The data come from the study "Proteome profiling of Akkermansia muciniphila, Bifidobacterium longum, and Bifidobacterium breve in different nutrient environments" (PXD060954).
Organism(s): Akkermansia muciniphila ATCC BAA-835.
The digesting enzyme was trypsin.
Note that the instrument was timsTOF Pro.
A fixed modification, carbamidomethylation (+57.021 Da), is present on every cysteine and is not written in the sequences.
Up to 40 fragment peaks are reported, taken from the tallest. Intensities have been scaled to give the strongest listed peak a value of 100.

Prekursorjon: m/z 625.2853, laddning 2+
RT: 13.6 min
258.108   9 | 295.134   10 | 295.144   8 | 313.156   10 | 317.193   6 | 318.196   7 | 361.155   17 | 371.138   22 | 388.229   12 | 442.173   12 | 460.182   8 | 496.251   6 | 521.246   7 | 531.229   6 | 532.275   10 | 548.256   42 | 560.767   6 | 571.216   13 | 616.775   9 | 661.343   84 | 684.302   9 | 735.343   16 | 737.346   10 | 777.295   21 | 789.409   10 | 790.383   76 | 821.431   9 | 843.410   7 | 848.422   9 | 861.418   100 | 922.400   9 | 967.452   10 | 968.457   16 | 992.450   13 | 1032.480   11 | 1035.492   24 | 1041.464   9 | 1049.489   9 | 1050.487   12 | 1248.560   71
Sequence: EAGMAELCAAAR
Estimated confidence: high, 99%
Modifications: only the fixed ones; Chemical formula: C49H84N16O18S2; Monoisotopic mass: 1248.5591 Da; Precursor mass error: -2.4 ppm; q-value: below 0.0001; Precursor neutral mass: 1248.556 Da; Order not shown by the fragments: A10-R12
Identified fragments: 317.193 [y3+ +AAR], 388.229 [y4+ +A], 548.256 [y5+ +C], 661.343 [y6+ +L], 790.383 [y7+ +E], 861.418 [y8+ +A], 992.450 [y9+ +M], 1049.489 [y10+ +G], 560.767 [y11++ +A], 258.108 [b3+ +EAG], 460.182 [b5+ +MA], 531.229 [y5-NH3+], 843.410 [y8-H2O+], 1032.480 [y10-NH3+], 371.138 [b4-H2O+], 442.173 [b5-H2O+], 571.216 [b6-H2O+], 684.302 [b7-H2O+], 616.775 [parent-NH3++], 1050.487 [y10+ iso1]